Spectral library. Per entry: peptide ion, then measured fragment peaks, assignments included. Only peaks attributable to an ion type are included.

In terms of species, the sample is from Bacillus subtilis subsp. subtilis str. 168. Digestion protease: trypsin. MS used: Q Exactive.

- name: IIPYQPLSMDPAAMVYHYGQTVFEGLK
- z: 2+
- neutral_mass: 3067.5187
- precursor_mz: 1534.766
|| m/e || I(rel) (%) || Ion ||
|| 2842.331 || 21 || y25 ||
|| 2564.205 || 3 || y23-H2O ||
|| 2454.174 || 10 || y22 ||
|| 2025.961 || 6 || y18 ||
|| 1910.956 || 22 || y17 ||
|| 1910.933 || 4 || b17-NH3 ||
|| 1742.873 || 2 || y15 ||
|| 1671.807 || 4 || y14 ||
|| 1540.781 || 5 || y13 ||
|| 1441.717 || 6 || y12 ||
|| 1278.641 || 12 || y11 ||
|| 1227.608 || 5 || y22^2 ||
|| 1158.600 || 1 || b10 ||
|| 1141.592 || 6 || y10 ||
|| 1013.492 || 2 || y18^2 ||
|| 978.523 || 11 || y9 ||
|| 793.443 || 3 || y7 ||
|| 692.399 || 2 || y6 ||
|| 615.354 || 6 || b5 ||
|| 599.318 || 9 || int PYQPL ||
|| 593.331 || 11 || y5 ||
|| 587.358 || 3 || a5 ||
|| 544.243 || 24 || int PLSMD ||
|| 502.267 || 16 || int IPYQ ||
|| 446.261 || 6 || y4 ||
|| 389.182 || 100 || int PYQ ||
|| 371.173 || 3 || int PAAM ||
|| 339.203 || 2 || int QPL ||
|| 334.143 || 1 || int FEG ||
|| 324.228 || 3 || b3 ||
|| 317.218 || 9 || y3 ||
|| 298.177 || 4 || int PLS ||
|| 227.175 || 12 || b2 ||
|| 199.181 || 10 || a2 ||
|| 147.113 || 4 || y1 ||
|| 136.076 || 3 || immonium Y ||
|| 129.102 || 2 || y1-H2O ||
|| 101.071 || 5 || immonium Q ||
Posterior probability: 99%

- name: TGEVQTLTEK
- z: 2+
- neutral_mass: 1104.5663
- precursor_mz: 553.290
|| m/e || I(rel) (%) || Ion ||
|| 1004.532 || 18 || y9 ||
|| 947.510 || 18 || y8 ||
|| 818.462 || 44 || y7 ||
|| 719.395 || 41 || y6 ||
|| 702.370 || 24 || y6-NH3 ||
|| 701.385 || 10 || y6-H2O ||
|| 591.336 || 39 || y5 ||
|| 490.288 || 12 || y4 ||
|| 387.188 || 9 || b4 ||
|| 377.204 || 40 || y3 ||
|| 359.191 || 6 || y3-H2O ||
|| 288.119 || 89 || b3 ||
|| 276.155 || 13 || y2 ||
|| 270.107 || 13 || b3-H2O ||
|| 260.124 || 9 || a3 ||
|| 258.145 || 11 || y2-H2O ||
|| 231.097 || 11 || int TE ||
|| 229.117 || 8 || int EV ||
|| 228.134 || 8 || int VQ ||
|| 215.139 || 7 || int TL ||
|| 213.087 || 25 || int TE-H2O ||
|| 211.108 || 6 || int EV-H2O ||
|| 203.103 || 15 || int TE-CO ||
|| 201.123 || 9 || int EV-CO ||
|| 200.140 || 24 || int VQ-CO ||
|| 187.144 || 17 || int TL-CO ||
|| 187.071 || 28 || int GE ||
|| 169.061 || 6 || int GE-H2O ||
|| 159.077 || 100 || b2 ||
|| 147.113 || 22 || y1 ||
|| 141.066 || 9 || b2-H2O ||
|| 131.082 || 37 || a2 ||
|| 130.087 || 12 || y1-NH3 ||
|| 129.102 || 98 || y1-H2O ||
|| 102.055 || 33 || immonium E ||
Posterior probability: 99%

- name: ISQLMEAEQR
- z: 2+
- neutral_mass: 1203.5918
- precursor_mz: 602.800
|| m/e || I(rel) (%) || Ion ||
|| 1004.474 || 22 || y8 ||
|| 876.423 || 100 || y7 ||
|| 763.339 || 95 || y6 ||
|| 632.297 || 43 || y5 ||
|| 503.256 || 30 || y4 ||
|| 374.171 || 8 || int LME ||
|| 329.181 || 24 || b3 ||
|| 311.170 || 45 || b3-H2O ||
|| 303.176 || 24 || y2 ||
|| 201.123 || 24 || b2 ||
|| 175.118 || 17 || y1 ||
|| 173.128 || 18 || a2 ||
|| 102.055 || 22 || immonium E ||
|| 101.071 || 72 || immonium Q ||
Posterior probability: 99%